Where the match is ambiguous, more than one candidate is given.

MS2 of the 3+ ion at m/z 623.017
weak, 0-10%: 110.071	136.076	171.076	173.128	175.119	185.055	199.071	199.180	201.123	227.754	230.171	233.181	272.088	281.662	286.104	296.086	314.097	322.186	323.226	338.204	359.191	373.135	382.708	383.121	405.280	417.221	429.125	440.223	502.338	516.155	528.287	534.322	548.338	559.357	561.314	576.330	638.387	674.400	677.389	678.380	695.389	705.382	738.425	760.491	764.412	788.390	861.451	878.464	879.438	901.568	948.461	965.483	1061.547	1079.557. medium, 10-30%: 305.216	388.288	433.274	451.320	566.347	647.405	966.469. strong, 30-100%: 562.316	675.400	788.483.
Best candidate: (tmtpro)-QELILSN(-nh3)SEDK(tmtpro)
Confidence: 0.75
Not ruled out: none in contention
Neutral mass: 1866.029 Da
Peak annotations: 173.128 -> LS-CO internal, 185.055 -> SN(-nh3) internal, 201.123 -> LS internal, 272.088 -> SN(-nh3)S internal, 296.086 -> N(-nh3)SE-H2O internal, 305.216 -> intact tag, 314.097 -> N(-nh3)SE internal, 382.708 -> y4-H2O++, 405.280 -> a1, 429.125 -> N(-nh3)SED internal, 433.274 -> b1, 440.223 -> y5++, 451.320 -> y1, 534.322 -> a2, 548.338 -> y2-H2O, 562.316 -> b2, 566.347 -> y2, 647.405 -> a3, 675.400 -> b3, 695.389 -> y3, 760.491 -> a4, 764.412 -> y4-H2O, 788.483 -> b4, 879.438 -> y5, 901.568 -> b5, 948.461 -> y6-H2O, 966.469 -> y6, 1061.547 -> y7-H2O, 1079.557 -> y7

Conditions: The material is from Homo sapiens. Enzymatic digestion was performed using trypsin. Note that fragmentation was by HCD.